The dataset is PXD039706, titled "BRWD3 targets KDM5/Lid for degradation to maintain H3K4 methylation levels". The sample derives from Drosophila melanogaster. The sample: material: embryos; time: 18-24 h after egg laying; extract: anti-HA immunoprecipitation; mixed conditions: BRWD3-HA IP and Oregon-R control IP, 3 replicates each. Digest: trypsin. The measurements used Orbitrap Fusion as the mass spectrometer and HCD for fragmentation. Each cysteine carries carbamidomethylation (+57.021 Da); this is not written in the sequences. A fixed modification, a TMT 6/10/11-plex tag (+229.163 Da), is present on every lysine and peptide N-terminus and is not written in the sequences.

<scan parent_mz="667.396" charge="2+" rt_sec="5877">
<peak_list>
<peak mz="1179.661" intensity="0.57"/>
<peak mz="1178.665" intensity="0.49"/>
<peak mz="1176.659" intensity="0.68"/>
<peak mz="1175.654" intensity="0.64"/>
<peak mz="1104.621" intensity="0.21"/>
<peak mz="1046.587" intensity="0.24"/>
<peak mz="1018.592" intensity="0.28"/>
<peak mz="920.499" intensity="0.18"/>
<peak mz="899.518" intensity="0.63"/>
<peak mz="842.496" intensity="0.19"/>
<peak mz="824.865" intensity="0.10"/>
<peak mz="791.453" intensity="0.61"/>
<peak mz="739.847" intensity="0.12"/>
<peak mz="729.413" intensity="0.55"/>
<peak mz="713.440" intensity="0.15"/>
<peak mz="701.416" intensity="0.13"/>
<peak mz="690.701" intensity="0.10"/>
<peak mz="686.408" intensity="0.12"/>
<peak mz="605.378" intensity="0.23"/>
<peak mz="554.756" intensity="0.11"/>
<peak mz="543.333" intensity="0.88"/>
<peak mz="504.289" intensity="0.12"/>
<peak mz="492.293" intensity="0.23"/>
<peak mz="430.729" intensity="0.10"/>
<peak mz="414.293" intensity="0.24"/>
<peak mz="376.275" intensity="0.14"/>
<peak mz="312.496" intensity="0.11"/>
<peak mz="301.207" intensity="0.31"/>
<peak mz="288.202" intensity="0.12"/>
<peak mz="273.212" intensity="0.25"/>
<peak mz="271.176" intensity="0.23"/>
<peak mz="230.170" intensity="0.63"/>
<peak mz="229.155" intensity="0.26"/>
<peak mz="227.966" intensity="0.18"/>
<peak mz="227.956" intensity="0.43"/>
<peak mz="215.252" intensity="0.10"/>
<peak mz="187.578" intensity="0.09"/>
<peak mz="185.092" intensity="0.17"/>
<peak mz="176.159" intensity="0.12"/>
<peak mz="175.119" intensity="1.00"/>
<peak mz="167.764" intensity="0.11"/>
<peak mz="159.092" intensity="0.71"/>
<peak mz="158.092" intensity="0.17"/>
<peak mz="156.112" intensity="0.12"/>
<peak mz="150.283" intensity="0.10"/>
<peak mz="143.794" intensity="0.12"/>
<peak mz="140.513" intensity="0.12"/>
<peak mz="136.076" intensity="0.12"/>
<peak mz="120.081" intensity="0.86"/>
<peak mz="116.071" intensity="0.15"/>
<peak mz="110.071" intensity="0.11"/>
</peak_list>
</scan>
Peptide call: ALEWLGFIR
Probability: 0.99
Alternatives: none
Mods: only the fixed ones
Molecular formula: C62[13C]4H101N14[15N]O14
Share of listed intensity explained: 59%
Cleavages seen: 8 of 8
Precursor neutral mass: 1332.777 Da
Identified fragments:
175.119  y1
288.202  y2
492.293  y4
605.378  y5
791.453  y6
920.499  y7
301.207  b1
414.293  b2
543.333  b3
729.413  b4
842.496  b5
899.518  b6
1046.587  b7
158.092  y1-NH3
271.176  y2-NH3
273.212  a1
701.416  a4
1018.592  a7
120.081  imm F
159.092  imm W
230.170  tag ion